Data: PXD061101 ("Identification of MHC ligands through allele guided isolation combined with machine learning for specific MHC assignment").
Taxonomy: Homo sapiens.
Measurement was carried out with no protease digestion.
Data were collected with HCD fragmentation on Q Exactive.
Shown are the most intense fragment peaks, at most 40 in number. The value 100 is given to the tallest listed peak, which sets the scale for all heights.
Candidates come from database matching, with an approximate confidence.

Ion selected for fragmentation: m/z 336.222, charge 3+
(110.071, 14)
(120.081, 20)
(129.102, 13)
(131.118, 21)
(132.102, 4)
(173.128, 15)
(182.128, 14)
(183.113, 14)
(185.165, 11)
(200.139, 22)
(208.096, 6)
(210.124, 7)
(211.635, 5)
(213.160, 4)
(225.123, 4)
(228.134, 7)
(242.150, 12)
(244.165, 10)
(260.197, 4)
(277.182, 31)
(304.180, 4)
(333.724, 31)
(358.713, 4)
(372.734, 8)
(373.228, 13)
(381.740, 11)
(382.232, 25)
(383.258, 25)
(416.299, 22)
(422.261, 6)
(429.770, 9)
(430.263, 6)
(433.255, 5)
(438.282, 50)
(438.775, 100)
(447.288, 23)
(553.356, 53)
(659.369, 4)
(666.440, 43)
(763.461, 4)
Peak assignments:
y1 +L	132.102
y2 +K	260.197
y3 +R	416.299
y4 +H	553.356
y4(2+)	277.182
y5 +L	666.440
y5(2+)	333.724
y6(2+) +V	383.258
y7(2+) +Q	447.288
b2 +LQ	242.150
b7(2+)	438.282
y3-NH3(2+)	200.139
y7-NH3(2+)	438.775
b2-NH3	225.123
b7-NH3(2+)	429.770
int VL-CO	185.165
int VL	213.160
int QV	228.134
int HRK	422.261
H immonium	110.071
Match: LQVLHRKL (confidence 99%)
Molecular formula: C46H83N15O10
Theoretical neutral mass: 1005.6447 Da
Share of listed intensity explained: 69%
Cleavages seen: 7 of 7
Protein match: Nucleolar protein 9 (NOP9, Q86U38)
Residues: 285-292
Species: Homo sapiens
Order taken from the database: none